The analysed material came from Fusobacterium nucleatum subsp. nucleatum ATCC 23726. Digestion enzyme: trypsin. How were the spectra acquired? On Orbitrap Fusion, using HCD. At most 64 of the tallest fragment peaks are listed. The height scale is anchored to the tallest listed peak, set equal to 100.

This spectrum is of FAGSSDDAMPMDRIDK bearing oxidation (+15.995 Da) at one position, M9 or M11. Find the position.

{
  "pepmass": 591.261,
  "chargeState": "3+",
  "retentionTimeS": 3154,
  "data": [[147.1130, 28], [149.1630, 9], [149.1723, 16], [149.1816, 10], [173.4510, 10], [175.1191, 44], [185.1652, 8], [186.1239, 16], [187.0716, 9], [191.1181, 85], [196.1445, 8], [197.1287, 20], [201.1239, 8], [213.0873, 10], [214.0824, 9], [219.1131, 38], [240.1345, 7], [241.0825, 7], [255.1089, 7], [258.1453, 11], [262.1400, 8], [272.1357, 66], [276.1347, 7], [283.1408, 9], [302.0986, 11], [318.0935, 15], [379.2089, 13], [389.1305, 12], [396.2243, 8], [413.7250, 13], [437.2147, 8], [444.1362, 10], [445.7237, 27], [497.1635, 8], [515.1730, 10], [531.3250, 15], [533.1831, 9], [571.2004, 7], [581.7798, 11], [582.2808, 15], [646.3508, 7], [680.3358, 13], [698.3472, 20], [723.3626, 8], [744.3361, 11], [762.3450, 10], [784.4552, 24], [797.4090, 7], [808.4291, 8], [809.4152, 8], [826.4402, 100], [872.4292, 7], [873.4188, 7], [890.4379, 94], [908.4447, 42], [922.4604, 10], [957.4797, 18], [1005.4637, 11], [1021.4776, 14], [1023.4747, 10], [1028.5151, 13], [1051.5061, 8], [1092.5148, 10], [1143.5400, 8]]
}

When tested against y7++ at 445.7237 and y7 at 890.4379, the placement at M11 holds and the placement at M9 does not. site: M11 | peptide: FAGSSDDAMPM(+15.99)DRIDK.

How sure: 0.99
Assignments: 147.1130 is y1 +K | 262.1400 is y2 +D | 531.3250 is y4 +RI | 646.3508 is y5 +D | 890.4379 is y7 +PM(+15.99) | 445.7237 is y7++ | 1021.4776 is y8 +M | 1092.5148 is y9 +A | 219.1131 is b2 +FA | 276.1347 is b3 +G | 826.4402 is y7-CH4SO | 872.4292 is y7-H2O | 873.4188 is y7-NH3 | 413.7250 is y7-CH4SO++ | 437.2147 is y7-NH3++ | 957.4797 is y8-CH4SO | 1028.5151 is y9-CH4SO | 1143.5400 is y10-CH4SO | 191.1181 is a2 | 302.0986 is int DDA | 318.0935 is int SDD | 389.1305 is int SDDA | 744.3361 is int PM(+15.99)DRID